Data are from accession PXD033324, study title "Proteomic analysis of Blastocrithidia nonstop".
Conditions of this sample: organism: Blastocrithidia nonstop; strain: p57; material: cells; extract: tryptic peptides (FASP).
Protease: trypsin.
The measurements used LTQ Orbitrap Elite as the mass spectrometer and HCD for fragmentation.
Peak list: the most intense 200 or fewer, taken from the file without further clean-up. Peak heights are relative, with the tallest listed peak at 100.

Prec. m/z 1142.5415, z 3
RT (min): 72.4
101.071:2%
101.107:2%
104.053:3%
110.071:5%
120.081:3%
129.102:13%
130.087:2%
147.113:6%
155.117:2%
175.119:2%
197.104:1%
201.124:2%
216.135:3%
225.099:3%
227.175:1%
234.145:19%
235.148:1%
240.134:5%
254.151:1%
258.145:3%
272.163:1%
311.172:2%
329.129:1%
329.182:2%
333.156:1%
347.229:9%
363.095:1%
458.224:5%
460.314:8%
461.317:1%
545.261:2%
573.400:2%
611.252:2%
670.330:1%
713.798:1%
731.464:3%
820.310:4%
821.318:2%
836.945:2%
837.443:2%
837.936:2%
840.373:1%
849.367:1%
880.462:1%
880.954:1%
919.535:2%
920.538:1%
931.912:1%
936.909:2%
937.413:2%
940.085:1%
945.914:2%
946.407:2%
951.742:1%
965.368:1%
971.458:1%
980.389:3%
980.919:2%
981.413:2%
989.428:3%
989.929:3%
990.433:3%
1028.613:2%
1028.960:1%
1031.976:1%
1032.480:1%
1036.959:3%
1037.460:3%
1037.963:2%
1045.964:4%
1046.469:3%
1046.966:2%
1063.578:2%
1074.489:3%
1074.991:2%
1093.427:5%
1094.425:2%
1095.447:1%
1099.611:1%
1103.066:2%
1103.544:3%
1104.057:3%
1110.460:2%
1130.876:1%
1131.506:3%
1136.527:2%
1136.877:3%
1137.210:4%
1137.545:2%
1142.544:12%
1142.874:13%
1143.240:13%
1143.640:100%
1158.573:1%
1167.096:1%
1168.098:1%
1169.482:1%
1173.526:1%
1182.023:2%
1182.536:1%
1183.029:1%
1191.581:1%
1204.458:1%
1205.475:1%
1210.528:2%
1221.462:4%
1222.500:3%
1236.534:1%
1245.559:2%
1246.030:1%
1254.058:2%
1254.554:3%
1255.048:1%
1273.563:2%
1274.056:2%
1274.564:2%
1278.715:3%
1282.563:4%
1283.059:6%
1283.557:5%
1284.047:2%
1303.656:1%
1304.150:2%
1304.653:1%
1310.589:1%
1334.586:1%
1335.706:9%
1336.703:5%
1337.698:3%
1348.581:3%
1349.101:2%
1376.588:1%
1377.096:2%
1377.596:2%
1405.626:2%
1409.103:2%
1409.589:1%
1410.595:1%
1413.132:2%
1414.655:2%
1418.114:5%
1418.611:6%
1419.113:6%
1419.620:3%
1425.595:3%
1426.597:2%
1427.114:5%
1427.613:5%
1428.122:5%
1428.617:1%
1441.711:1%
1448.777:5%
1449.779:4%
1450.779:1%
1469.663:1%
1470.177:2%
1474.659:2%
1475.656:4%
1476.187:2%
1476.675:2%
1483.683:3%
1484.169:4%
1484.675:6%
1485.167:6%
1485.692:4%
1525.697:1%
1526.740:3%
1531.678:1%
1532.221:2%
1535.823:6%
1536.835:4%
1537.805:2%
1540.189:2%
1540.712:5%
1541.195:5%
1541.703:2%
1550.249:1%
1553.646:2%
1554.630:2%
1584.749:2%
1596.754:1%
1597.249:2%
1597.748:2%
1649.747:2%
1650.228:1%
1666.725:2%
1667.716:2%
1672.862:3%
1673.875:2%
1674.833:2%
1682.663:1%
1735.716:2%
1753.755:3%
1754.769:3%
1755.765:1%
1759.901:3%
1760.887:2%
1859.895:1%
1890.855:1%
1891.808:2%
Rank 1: KEAESC[Carbamidomethyl]DC[Carbamidomethyl]LQGFQLSHSLGGGTGSGMGTLLISK [high]
Modified residues: carbamidomethylation on C6 and carbamidomethylation on C8
Molecular formula: C142H233N41O51S3
Calculated monoisotopic mass: 3424.6061 Da
Error: -1.0 ppm
Intensity explained: 61%
Cleavages seen: 27 of 32
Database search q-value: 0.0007
Stretches of unproven order: K1-E2, C6-D7, C8-L9, G11-F12
Peak annotations:
Imm-Q 101.071
a1 101.107
Imm-M 104.053
Imm-H 110.071
Imm-F 120.081
y1-H2O 129.102
y1-NH3 130.087
y1 147.113
internal SH-CO 197.104
internal LS 201.124
y2-H2O 216.135
internal SH 225.099
internal LL 227.175
y2 234.145
y2 iso1 235.148
b2-H2O 240.134
internal GTL-H2O 254.151
b2 258.145
internal GTL 272.163
b3-H2O 311.172
b3 329.182
internal QGF 333.156
y3 347.229
internal SC[Carbamidomethyl]D 363.095
b4 458.224
y4 460.314
y4 iso1 461.317
b5 545.261
y5 573.400
b10^2+ 611.252
y7 731.464
b7 820.310
b7 iso1 821.318
y18^2+ 836.945
y18^2+ iso1 837.443
y19^2+ 880.462
y9 919.535
y9 iso1 920.538
b16-H2O^2+ 936.909
b16-NH3^2+ 937.413
b16^2+ 945.914
b17-NH3^2+ 980.919
b17-NH3^2+ iso1 981.413
b17^2+ 989.428
b17^2+ iso1 989.929
b17^2+ iso2 990.433
b18-H2O^2+ 1036.959
b18-H2O^2+ iso1 1037.460
b18-H2O^2+ iso2 1037.963
b18^2+ 1045.964
b18^2+ iso1 1046.469
b18^2+ iso2 1046.966
y11 1063.578
b19^2+ 1074.489
b19^2+ iso1 1074.991
b9 1093.427
b9 iso1 1094.425
y23^2+ 1103.066
b21^2+ 1131.506
precursor-H2O^3+ 1136.527
precursor-NH3^3+ 1136.877
precursor-NH3^3+ iso1 1137.210
precursor-NH3^3+ iso2 1137.545
precursor^3+ 1142.544
precursor^3+ iso1 1142.874
y24-NH3^2+ 1158.573
y24^2+ 1167.096
b22-NH3^2+ 1173.526
b22^2+ 1182.023
b10-NH3 1204.458
b23^2+ 1210.528
b24-NH3^2+ 1245.559
b24^2+ 1254.058
b24^2+ iso1 1254.554
b24^2+ iso2 1255.048
b25-H2O^2+ 1273.563
b25-H2O^2+ iso1 1274.056
b25-H2O^2+ iso2 1274.564
b25^2+ 1282.563
b25^2+ iso1 1283.059
b25^2+ iso2 1283.557
y26^2+ 1303.656
y26^2+ iso1 1304.150
y26^2+ iso2 1304.653
y15 1335.706
y15 iso1 1336.703
y15 iso2 1337.698
b27^2+ 1376.588
b27^2+ iso1 1377.096
b27^2+ iso2 1377.596
b28-H2O^2+ 1418.114
b28-H2O^2+ iso1 1418.611
b28-H2O^2+ iso2 1419.113
b28-H2O^2+ iso3 1419.620
b12 1425.595
b12 iso1 1426.597
b28^2+ 1427.114
b28^2+ iso1 1427.613
b28^2+ iso2 1428.122
b28^2+ iso3 1428.617
y16 1448.777
y16 iso1 1449.779
y16 iso2 1450.779
b29-H2O^2+ 1474.659
y29-NH3^2+ 1476.187
b29^2+ 1483.683
b30-NH3^2+ 1531.678
y17 1535.823
y17 iso1 1536.835
b30^2+ 1540.189
y30-NH3^2+ 1540.712
b13 1553.646
y31^2+ 1584.749
b31^2+ 1596.754
b31^2+ iso1 1597.249
b31^2+ iso2 1597.748
b14 1666.725
b14 iso1 1667.716
y18 1672.862
y18 iso1 1673.875
b15-H2O 1735.716
b15 1753.755
b15 iso1 1754.769
b15 iso2 1755.765
y19 1759.901